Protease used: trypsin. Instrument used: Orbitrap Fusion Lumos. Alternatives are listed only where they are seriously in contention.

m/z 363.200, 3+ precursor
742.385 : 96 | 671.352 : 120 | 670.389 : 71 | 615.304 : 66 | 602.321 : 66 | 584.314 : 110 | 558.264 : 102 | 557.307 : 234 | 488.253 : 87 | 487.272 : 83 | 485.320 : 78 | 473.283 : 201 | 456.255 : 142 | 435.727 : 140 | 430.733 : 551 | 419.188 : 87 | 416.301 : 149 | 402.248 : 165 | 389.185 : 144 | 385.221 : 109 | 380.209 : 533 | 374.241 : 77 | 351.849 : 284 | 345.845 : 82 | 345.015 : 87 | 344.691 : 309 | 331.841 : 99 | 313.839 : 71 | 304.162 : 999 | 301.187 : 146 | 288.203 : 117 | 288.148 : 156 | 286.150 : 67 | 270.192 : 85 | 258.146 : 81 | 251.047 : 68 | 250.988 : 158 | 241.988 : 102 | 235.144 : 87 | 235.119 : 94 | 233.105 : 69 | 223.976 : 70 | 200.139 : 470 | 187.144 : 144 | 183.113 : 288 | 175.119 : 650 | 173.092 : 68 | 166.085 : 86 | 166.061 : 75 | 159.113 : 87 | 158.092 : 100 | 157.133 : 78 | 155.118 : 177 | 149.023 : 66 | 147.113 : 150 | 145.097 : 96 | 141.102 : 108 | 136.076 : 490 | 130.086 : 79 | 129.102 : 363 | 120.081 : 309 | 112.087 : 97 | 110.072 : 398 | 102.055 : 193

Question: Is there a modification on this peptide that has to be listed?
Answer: No, nothing to report.

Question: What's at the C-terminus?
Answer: R = arginine.

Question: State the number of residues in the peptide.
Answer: 9 residues.

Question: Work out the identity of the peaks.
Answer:
175.119: y(1)+ +R
304.162: y(2)+ +E
419.188: y(3)+ +D
288.148: y(4)++ +R
344.691: y(5)++ +I
380.209: y(6)++ +A
430.733: y(7)++ +T
487.272: y(8)++ +L
158.092: y(1)-NH3+
286.150: y(2)-H2O+
558.264: y(4)-NH3+
671.352: y(5)-NH3+
742.385: y(6)-NH3+
200.139: a(2)+
301.187: a(3)+
385.221: int. IRD
456.255: int. AIRD
102.055: imm(E)
112.087: imm(R-NH3)

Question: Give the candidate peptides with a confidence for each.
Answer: NLTAIRDER, probability 0.99

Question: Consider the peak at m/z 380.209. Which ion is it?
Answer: The peak at m/z 380.209 is y(6)++: the last 6 residues (AIRDER), charge 2+.

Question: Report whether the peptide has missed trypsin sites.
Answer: Missed cleavage count: 1; located after R6.

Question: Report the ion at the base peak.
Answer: m/z: 304.162 | Ion: y(2)+ | Description: the last 2 residues (ER), charge 1+